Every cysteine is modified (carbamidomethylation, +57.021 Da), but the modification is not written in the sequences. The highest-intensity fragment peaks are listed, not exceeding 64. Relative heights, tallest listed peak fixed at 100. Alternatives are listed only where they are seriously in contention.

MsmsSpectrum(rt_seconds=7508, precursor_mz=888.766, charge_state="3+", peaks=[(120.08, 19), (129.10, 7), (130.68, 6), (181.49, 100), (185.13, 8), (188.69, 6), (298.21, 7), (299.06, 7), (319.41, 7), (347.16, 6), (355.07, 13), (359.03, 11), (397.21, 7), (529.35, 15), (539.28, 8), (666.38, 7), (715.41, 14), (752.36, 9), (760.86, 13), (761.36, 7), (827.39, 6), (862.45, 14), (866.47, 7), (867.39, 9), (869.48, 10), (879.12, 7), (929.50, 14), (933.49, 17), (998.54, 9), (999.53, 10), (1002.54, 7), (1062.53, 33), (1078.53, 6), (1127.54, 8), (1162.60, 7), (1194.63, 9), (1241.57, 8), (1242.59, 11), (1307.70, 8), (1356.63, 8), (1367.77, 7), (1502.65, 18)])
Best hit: LALADAGDTVEDANFVEAM[Oxidation]ADAGILR
Certainty: 90%
Runners-up: nothing close
Formula: C113H182N30O42S
Calculated monoisotopic mass: 2663.2749 Da
Intensity explained: 32%
Bond coverage: 9 of 25
From protein: Leucine--tRNA ligase, cytoplasmic (LARS1, Q9P2J5)
Organism: Homo sapiens
Precursor neutral mass: 2663.276 Da
Annotated peaks:
120.08 → immonium F
185.13 → b2
298.21 → b3
529.35 → y5
715.41 → y7
827.39 → y24³⁺
862.45 → y8
933.49 → y9
998.54 → y10-CH4SO
1062.53 → y10
1242.59 → b13
1356.63 → b14

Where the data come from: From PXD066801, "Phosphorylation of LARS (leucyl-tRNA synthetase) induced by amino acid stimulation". organism=Homo sapiens. The study asks which post-translational modifications leucyl-tRNA synthetase (LARS) acquires when cells are stimulated with amino acids, linked to its lysosomal, mTORC1-activating role. FLAG-tagged LARS expressed in HEK293T cells was affinity-purified after 24 h amino acid starvation or after 1 h amino acid restimulation, and the LARS gel band was analysed for phosphorylation. Proteolytic enzyme: trypsin. Recorded on Orbitrap Eclipse.